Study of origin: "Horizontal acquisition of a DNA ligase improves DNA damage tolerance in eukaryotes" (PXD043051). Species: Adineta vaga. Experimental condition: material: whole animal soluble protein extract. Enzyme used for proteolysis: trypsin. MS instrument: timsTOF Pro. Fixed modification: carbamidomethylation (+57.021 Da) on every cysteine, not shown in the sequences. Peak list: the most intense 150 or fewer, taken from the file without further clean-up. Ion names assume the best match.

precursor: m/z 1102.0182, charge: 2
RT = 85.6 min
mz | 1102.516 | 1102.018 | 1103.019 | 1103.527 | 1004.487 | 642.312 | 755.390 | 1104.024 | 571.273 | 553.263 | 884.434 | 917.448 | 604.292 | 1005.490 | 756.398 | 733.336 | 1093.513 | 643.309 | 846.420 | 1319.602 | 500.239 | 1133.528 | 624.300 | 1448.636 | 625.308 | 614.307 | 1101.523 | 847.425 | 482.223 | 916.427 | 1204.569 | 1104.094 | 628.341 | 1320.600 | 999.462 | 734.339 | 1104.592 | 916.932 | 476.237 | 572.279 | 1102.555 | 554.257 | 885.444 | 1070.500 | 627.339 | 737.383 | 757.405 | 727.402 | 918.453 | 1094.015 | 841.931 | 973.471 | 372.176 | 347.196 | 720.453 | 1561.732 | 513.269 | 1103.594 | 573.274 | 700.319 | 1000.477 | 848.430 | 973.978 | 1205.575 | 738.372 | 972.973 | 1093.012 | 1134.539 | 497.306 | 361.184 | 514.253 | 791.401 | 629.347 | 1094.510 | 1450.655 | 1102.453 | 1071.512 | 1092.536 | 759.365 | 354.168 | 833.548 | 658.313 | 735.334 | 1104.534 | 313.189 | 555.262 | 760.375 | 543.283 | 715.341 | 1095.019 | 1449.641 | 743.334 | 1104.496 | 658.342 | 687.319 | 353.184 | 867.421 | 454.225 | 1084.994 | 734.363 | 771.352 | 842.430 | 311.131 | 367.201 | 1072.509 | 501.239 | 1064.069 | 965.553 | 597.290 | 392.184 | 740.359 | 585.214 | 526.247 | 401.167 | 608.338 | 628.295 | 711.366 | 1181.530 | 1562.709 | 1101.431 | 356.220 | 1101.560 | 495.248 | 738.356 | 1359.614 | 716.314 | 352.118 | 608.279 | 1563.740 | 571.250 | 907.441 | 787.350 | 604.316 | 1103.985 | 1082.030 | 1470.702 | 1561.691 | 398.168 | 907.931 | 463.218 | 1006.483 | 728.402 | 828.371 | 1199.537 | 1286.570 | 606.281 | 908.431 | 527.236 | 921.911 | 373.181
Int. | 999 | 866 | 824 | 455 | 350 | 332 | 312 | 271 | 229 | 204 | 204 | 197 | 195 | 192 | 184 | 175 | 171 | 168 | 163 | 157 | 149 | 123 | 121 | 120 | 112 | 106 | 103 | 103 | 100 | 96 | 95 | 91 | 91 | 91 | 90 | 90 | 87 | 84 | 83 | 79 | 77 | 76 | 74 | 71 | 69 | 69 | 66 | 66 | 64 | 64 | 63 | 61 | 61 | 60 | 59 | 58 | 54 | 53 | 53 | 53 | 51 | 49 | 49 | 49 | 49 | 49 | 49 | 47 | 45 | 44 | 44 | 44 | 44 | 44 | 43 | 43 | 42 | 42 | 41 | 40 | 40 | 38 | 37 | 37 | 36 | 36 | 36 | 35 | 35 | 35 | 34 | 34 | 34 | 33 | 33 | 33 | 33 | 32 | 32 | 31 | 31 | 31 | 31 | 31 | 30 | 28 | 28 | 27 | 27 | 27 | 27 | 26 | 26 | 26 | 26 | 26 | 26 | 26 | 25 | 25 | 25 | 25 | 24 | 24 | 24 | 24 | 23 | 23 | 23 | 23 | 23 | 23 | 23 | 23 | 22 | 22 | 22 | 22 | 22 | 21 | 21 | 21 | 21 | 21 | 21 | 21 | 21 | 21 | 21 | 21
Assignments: 347.196 = y_3 +EAK | 476.237 = y_4 +E | 604.292 = y_5 +Q | 733.336 = y_6 +E | 846.420 = y_7 +L | 917.448 = y_8 +A | 1004.487 = y_9 +S | 1133.528 = y_10 +E | 1204.569 = y_11 +A | 1319.602 = y_12 +D | 1448.636 = y_13 +E | 1561.732 = y_14 +L | 916.427 = y_17(2+) +QAA | 972.973 = y_18(2+) +L | 372.176 = b_3 +EEL | 500.239 = b_4 +Q | 571.273 = b_5 +A | 642.312 = b_6 +A | 755.390 = b_7 +L | 884.434 = b_8 +E | 999.462 = b_9 +D | 1070.500 = b_10 +A | 1199.537 = b_11 +E | 1286.570 = b_12 +S | 1470.702 = b_14 +AL | 716.314 = y_6-17 | 907.441 = y_17-18(2+) | 907.931 = y_17-17(2+) | 354.168 = b_3-18 | 482.223 = b_4-18 | 553.263 = b_5-18 | 624.300 = b_6-18 | 737.383 = b_7-18 | 738.372 = b_7-17 | 867.421 = b_8-17 | 1181.530 = b_11-18 | 727.402 = a_7 | 1093.012 = precursor-18(2+) | 1093.513 = precursor-17(2+) | 1102.018 = precursor(2+) | 313.189 = int LQA | 373.181 = b_3 M+1 | 501.239 = b_4 M+1 | 572.279 = b_5 M+1 | 728.402 = a_7 M+1 | 734.339 = y_6 M+1 | 756.398 = b_7 M+1 | 757.405 = b_7 M+2 | 847.425 = y_7 M+1 | 848.430 = y_7 M+2 | 885.444 = b_8 M+1 | 908.431 = y_17-17(2+) M+1 | 916.932 = y_17(2+) M+1 | 918.453 = y_8 M+1 | 973.471 = y_18(2+) M+1 | 973.978 = y_18(2+) M+2 | 1005.490 = y_9 M+1 | 1071.512 = b_10 M+1 | 1072.509 = b_10 M+2 | 1094.015 = precursor-17(2+) M+1 | 1094.510 = precursor-17(2+) M+2 | 1095.019 = precursor-17(2+) M+3 | 1102.516 = precursor(2+) M+1 | 1103.019 = precursor(2+) M+2 | 1103.527 = precursor(2+) M+3 | 1134.539 = y_10 M+1 | 1205.575 = y_11 M+1 | 1320.600 = y_12 M+1 | 1449.641 = y_13 M+1 | 1450.655 = y_13 M+2
Candidate sequences: {"EELQAALEDAESALEQEEAK": 0.99}
Formula: C91H147N23O40
Calculated monoisotopic mass: 2202.0176 Da
Intensity explained: 73%
Stretches of unproven order: E18-K20
Probably mixed in: DLYANTVLSGGTSMYPGIADR, charge 2, m/z 1101.03; its peaks: 361.184 = y_3 | 392.184 = b_3 | 463.218 = b_4 | 628.341 = y_6 | 791.401 = y_7